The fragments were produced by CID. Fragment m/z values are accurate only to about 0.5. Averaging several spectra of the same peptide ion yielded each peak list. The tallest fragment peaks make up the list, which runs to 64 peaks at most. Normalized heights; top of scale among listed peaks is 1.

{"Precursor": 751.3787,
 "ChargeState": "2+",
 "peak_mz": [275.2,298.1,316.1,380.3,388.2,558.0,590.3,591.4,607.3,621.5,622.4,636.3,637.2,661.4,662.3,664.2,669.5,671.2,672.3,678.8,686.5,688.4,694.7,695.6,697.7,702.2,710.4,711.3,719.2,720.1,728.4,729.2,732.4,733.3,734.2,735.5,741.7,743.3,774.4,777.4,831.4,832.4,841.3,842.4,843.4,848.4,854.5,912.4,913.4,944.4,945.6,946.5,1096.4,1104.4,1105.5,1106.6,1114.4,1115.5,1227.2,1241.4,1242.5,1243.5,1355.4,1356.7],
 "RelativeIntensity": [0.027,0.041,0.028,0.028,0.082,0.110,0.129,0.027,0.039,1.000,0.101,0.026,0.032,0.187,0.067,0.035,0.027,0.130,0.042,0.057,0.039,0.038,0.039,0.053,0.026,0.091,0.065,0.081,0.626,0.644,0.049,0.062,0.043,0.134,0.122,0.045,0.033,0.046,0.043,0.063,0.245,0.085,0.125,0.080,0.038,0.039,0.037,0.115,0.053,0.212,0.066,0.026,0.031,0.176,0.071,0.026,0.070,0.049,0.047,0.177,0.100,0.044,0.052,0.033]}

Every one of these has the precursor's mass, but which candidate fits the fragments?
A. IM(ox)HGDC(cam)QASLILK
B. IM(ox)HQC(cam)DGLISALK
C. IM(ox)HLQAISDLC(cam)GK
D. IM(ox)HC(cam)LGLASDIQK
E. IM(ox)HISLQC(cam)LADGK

D
Matched b and y ions stand at 7 for A, 8 for B, 7 for C, 20 for D and 7 for E.

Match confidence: 0.99
Assigned peaks: 275.2 y2 | 388.2 y3 | 558.0 b4 | 590.3 y5 | 591.4 y5 isotope | 621.5 y11(2+) | 661.4 y6 | 662.3 y6 isotope | 671.2 b5 | 672.3 b5 isotope | 694.7 y12(2+) | 774.4 y7 | 831.4 y8 | 832.4 y8 isotope | 841.3 b7 | 842.4 b7 isotope | 912.4 b8 | 913.4 b8 isotope | 944.4 y9 | 945.6 y9 isotope | 1096.4 b10-H2O | 1104.4 y10 | 1105.5 y10 isotope | 1114.4 b10 | 1115.5 b10 isotope | 1241.4 y11 | 1242.5 y11 isotope